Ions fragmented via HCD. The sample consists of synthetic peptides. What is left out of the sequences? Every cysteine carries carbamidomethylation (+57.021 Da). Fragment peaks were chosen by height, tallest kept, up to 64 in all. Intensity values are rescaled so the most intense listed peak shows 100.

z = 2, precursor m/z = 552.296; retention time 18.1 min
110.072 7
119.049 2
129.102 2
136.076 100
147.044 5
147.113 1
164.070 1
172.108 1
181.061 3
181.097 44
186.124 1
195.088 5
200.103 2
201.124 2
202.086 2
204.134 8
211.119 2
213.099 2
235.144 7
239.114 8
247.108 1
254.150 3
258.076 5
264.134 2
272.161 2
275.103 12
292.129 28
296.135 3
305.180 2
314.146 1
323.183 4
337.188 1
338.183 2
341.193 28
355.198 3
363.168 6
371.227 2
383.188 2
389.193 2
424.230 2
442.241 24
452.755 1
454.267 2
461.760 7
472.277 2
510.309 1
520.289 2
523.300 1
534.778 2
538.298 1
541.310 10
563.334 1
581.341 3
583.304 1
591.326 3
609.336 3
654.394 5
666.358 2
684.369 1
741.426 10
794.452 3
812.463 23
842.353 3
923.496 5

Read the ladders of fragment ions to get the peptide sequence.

The precursor m/z of 552.296 at charge 2+ translates to a neutral mass of 1102.577 Da.

y series from the C-terminal end, starting value H2O + H+ (19.018):
y1 147.113: +128.095 = K
y2 204.134: +57.021 = G
y3 341.193: +137.059 = H
y4 442.241: +101.048 = T
y5 541.310: +99.069 = V
y6 654.394: +113.084 = L/I
y7 741.426: +87.032 = S
y8 812.463: +71.037 = A
From the last y ion to the intact peptide (MH+): 291.12 = a gap that may be Q + Y (this step gives no order)

From the N-terminus, the b series, with one proton (1.007) as its origin:
b2 292.129: +291.122 = a gap that may be Q + Y (this step gives no order)
b3 363.168: +71.039 = A

Putting the steps together: {291.122}ASLVTHGK. This is not a full sequence. Each L may be isoleucine.

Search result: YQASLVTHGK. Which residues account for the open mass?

The gap of 291.122 is YQ, calculated 291.122.
Its calculated mass is 1102.577 Da, and the precursor gives 1102.577.

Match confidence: confident, 99%
Matched peaks:
136.076 imm(Y)
341.193 y3
292.129 b2
442.241 y4
812.463 y8
275.103 b2-NH3
741.426 y7
541.310 y5
204.134 y2
239.114 int. TH
110.072 imm(H)
461.760 y9-H2O 2+
363.168 b3
195.088 int. HG
923.496 y9-NH3
654.394 y6
323.183 y3-H2O
254.150 int. ASL-H2O
794.452 y8-H2O
296.135 int. THG
264.134 a2
211.119 int. TH-CO
272.161 int. ASL
201.124 int. SL
338.183 int. VTH
424.230 y4-H2O
200.103 int. QA
371.227 int. ASLV
129.102 y1-H2O
172.108 int. QA-CO
147.113 y1
523.300 y5-H2O
186.124 y2-H2O